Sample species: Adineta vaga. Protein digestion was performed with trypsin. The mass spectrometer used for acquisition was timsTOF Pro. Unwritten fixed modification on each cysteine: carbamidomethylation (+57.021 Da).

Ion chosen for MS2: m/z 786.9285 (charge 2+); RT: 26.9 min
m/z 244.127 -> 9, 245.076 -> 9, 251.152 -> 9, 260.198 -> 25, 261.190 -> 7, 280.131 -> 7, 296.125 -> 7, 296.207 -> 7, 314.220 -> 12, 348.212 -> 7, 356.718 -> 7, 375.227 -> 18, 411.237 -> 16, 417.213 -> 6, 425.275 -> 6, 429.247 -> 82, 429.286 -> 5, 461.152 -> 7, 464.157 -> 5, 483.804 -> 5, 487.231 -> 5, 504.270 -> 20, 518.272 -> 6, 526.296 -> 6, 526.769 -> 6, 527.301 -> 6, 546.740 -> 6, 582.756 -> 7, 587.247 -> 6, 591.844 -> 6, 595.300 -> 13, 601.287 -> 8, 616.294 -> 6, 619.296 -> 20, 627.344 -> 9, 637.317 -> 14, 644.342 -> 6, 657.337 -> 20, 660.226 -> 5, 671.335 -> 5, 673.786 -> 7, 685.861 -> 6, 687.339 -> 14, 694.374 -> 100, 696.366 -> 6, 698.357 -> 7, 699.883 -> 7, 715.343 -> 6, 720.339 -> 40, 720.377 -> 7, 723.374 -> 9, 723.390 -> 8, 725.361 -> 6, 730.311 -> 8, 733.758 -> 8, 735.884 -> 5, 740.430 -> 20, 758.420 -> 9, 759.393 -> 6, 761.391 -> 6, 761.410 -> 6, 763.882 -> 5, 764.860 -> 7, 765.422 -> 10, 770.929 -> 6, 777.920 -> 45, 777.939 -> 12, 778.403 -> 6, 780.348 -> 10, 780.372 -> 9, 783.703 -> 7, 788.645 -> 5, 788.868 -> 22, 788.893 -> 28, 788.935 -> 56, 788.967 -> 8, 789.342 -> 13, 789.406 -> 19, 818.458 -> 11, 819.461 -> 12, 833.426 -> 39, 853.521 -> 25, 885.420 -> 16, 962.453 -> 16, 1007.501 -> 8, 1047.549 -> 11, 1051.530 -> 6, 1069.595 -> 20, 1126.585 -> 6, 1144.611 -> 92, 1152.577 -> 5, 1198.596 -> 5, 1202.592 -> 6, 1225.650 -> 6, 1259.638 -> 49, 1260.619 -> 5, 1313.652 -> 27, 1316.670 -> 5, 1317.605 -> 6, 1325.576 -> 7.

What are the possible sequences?
GKKDPTILTDEDIK
Conf.: almost certain, 99%

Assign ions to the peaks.
244.127 (KD internal); 245.076 (DE internal); 260.198 (y2); 296.207 (b3-H2O); 314.220 (b3); 375.227 (y3); 411.237 (b4-H2O); 417.213 (y7 2+); 425.275 (PTIL internal); 429.247 (b4); 461.152 (TDED internal); 487.231 (y4-NH3); 504.270 (y4); 526.296 (b5); 601.287 (y5-H2O); 619.296 (y5); 627.344 (b6); 657.337 (b12 2+); 685.861 (y12-NH3 2+); 694.374 (y12 2+); 720.339 (y6); 740.430 (b7); 758.420 (y13 2+); 777.920 (precursor-H2O 2+); 778.403 (precursor-NH3 2+); 833.426 (y7); 853.521 (b8); 1047.549 (y9); 1069.595 (b10); 1126.585 (y10-H2O); 1144.611 (y10); 1259.638 (y11); 1313.652 (b12)

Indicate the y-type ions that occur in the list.
y2, y3, y4, y5, y6, y7, y9, y10, y11, y12 and y13.